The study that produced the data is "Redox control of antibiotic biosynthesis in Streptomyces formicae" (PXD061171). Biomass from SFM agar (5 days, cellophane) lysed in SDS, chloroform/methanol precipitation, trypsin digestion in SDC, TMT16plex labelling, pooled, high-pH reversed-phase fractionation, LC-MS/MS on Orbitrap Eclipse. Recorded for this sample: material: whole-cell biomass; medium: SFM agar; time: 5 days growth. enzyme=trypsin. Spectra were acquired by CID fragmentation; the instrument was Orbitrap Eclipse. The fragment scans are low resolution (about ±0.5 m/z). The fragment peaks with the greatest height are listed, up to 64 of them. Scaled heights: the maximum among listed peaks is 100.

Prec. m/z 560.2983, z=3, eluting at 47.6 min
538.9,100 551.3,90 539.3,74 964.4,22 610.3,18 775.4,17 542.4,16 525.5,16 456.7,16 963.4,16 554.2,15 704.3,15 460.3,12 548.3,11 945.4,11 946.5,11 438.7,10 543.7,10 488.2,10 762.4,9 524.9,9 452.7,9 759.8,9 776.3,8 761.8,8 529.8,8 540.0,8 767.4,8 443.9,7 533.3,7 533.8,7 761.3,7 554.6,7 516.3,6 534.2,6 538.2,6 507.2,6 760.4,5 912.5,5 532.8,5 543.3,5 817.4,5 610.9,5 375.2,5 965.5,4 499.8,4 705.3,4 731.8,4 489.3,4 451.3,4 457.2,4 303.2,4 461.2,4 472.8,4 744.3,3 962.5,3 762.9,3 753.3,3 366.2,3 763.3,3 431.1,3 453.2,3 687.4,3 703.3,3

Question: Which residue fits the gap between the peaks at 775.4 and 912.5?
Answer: Spacing 137.1 -> histidine (H), residue mass 137.1.

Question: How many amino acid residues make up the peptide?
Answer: It contains 12 residues.

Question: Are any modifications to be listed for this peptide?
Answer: Affirmative: a TMTpro tag on the N-terminus and oxidation on M2.

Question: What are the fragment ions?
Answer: 460.3 y4; 704.3 y6 +ED; 775.4 y7 +A; 912.5 y8 +H; 456.7 y8++; 767.4 b4; 452.7 b5++ +H; 488.2 b6++ +A; 610.3 b8++ +ED; 543.7 b7-H2O++; 461.2 y4 M+1; 705.3 y6 M+1; 776.3 y7 M+1

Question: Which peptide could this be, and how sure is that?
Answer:
1. (tmtpro)-IM(ox)TTHAEDLTAR (good, 95%)

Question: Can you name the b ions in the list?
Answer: b4, b5, b6 and b8.

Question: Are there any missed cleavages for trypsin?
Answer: Missed sites: 0.

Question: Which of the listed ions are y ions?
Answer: y4, y6, y7 and y8.